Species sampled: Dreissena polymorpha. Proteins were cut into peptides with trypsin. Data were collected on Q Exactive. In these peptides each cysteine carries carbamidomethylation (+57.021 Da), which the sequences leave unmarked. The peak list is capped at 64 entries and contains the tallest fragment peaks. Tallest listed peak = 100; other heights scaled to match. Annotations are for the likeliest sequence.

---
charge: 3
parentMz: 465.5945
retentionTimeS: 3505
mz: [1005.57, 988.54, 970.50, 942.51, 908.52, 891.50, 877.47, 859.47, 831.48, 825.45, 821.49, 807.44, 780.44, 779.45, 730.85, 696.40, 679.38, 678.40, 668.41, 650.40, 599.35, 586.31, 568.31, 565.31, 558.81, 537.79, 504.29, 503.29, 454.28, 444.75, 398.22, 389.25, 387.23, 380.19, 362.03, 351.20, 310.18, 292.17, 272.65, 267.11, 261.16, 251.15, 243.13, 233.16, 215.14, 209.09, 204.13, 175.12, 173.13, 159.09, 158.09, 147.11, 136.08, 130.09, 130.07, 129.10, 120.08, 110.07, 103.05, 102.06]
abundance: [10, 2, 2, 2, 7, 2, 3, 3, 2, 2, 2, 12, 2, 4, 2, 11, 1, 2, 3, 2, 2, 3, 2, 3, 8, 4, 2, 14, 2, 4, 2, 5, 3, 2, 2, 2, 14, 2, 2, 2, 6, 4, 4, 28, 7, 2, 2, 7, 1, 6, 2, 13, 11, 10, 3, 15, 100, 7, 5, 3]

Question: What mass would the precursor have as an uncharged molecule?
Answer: 1393.762 Da. Working: subtract the proton mass 1.00728 from the m/z, then multiply by 3.

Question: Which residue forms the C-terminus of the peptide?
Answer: Lysine (K)

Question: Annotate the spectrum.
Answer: 147.11 (y1); 310.18 (y2); 821.49 (y6); 908.52 (y7); 1005.57 (y8); 503.29 (y8^2+); 261.16 (b2); 129.10 (y1-H2O); 130.09 (y1-NH3); 292.17 (y2-H2O); 558.81 (y9-H2O^2+); 233.16 (a2); 215.14 (internal LE-CO); 243.13 (internal LE); 454.28 (internal PSLR); 696.40 (internal PSLRLE); 102.06 (E immonium); 120.08 (F immonium); 136.08 (Y immonium)

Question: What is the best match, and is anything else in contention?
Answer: FLEPSLRLEYK (confidence 0.99)

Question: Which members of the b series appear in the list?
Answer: b2.

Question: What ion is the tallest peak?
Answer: You are looking at F immonium at m/z 120.08, which corresponds to the immonium ion of phenylalanine.